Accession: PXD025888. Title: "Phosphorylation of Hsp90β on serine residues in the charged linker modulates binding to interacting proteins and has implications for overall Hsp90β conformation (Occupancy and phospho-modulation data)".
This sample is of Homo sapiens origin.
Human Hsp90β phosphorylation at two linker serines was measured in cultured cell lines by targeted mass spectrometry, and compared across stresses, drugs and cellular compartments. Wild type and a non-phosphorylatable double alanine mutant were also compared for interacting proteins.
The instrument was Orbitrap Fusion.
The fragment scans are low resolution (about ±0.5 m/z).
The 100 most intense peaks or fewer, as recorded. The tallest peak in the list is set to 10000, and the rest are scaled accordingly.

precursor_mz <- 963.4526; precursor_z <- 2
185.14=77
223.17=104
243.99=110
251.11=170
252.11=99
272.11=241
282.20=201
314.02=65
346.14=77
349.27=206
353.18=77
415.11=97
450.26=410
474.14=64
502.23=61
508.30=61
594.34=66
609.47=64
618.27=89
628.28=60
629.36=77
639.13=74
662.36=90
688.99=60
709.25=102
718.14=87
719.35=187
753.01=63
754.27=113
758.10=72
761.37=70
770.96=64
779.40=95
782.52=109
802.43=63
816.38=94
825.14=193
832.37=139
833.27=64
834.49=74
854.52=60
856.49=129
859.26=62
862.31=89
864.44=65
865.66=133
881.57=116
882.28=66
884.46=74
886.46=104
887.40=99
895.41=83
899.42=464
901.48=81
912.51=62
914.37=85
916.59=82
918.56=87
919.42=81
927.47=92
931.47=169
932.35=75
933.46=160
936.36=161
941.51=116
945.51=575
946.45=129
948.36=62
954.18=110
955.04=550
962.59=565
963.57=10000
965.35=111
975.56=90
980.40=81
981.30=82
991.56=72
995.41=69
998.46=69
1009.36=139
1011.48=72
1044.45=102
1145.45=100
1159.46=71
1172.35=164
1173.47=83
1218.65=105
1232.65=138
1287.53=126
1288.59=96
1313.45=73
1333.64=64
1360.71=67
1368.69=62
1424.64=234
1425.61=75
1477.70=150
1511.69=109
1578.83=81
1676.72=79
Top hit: YNHSHDQLVLTGSSDSR(+10.01)
Est. probability: 0.99
Mods: a heavy SILAC label on R17; Elemental formula: C73[13C]6H122N22[15N]4O30; Calculated monoisotopic mass: 1924.8903 Da; Mass error: +0.2 ppm; Intensity explained: 12%; From protein: EARP and GARP complex-interacting protein 1 (EIPR1, Q53HC9); Residues: 280-296; Organism: Homo sapiens; Residues whose order the peaks leave open: Y1-N2, G12-S13, S14-D15
Peak annotations:
y1: 185.14
y2: 272.11
b3: 415.11
y4: 474.14
b4: 502.23
y6: 618.27
b5: 639.13
y7: 719.35
b6: 754.27
y15++: 825.14
y8: 832.37
y8 13C: 833.27
b7: 882.28
y9-NH3: 914.37
y9: 931.47
y9 13C: 932.35
b8: 995.41
y10: 1044.45
y12: 1287.53
y12 13C: 1288.59
y13: 1424.64
y13 13C: 1425.61
y14: 1511.69